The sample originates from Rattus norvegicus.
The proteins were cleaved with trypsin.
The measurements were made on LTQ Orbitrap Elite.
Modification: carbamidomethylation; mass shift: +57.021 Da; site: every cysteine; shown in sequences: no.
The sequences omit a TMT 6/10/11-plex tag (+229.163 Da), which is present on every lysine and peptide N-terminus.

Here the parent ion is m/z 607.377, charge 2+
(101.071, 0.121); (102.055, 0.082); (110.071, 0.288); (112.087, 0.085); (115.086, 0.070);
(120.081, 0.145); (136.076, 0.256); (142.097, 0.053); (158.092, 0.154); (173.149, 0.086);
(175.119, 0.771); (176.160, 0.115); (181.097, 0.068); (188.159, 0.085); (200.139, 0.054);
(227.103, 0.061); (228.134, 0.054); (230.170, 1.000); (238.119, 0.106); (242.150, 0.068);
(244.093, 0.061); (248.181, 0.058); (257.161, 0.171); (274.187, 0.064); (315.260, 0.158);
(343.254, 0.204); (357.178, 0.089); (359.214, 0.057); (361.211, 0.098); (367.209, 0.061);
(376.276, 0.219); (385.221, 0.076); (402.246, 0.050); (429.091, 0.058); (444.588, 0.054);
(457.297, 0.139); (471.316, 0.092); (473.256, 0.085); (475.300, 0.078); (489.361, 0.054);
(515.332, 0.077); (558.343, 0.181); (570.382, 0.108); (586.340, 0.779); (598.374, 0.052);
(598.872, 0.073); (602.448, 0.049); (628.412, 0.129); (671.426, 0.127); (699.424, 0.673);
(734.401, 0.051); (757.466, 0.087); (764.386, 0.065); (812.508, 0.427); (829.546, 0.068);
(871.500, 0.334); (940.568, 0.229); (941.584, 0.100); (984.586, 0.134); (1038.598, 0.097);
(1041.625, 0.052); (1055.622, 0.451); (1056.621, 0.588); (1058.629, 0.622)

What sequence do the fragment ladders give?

With a charge of 2+, the precursor at m/z 607.377 amounts to 1212.739 Da as a neutral molecule.

y series, C-terminal end first, starting from the mass of water plus a proton (19.018):
y1 175.119: +156.101 = R
y2 274.187: +99.068 = V
y3 402.246: +128.059 = Q
y4 515.332: +113.086 = L/I
y5 628.412: +113.080 = L/I
y7 871.500: +243.088 = a gap consistent with D + Q, or E + N, or G + W
Taking the last y ion from MH+ leaves 342.25 = L/I with the terminal +229.16

b series, read from the N-terminus, beginning at a proton (1.007):
b1 343.254: +342.247 = L/I with the terminal +229.16
b2 457.297: +114.043 = N
b3 586.340: +129.043 = E
b4 699.424: +113.084 = L/I
b5 812.508: +113.084 = L/I
b6 940.568: +128.060 = Q
Final b -> MH+ less water: 255.17 = a gap consistent with R + V

Matched to LNEILQVR, 1212.739 Da calc. Telling L from I takes more than these masses.

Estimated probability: 99%
Annotation: imm. Q = 101.071, imm. E = 102.055, imm. R-NH3 = 112.087, y(1)-NH3 = 158.092, y(1) = 175.119, QV-CO internal = 200.139, QV internal = 228.134, tag ion = 230.170, LQ internal = 242.150, NE internal = 244.093, y(2)-NH3 = 257.161, y(2) = 274.187, a(1) = 315.260, b(1) = 343.254, NEI internal = 357.178, y(3)-NH3 = 385.221, y(3) = 402.246, b(2) = 457.297, y(4) = 515.332, a(3) = 558.343, b(3) = 586.340, prec-H2O++ = 598.374, prec-H2O++ 13C = 598.872, y(5) = 628.412, a(4) = 671.426, b(4) = 699.424, b(5) = 812.508, y(7) = 871.500, b(6) = 940.568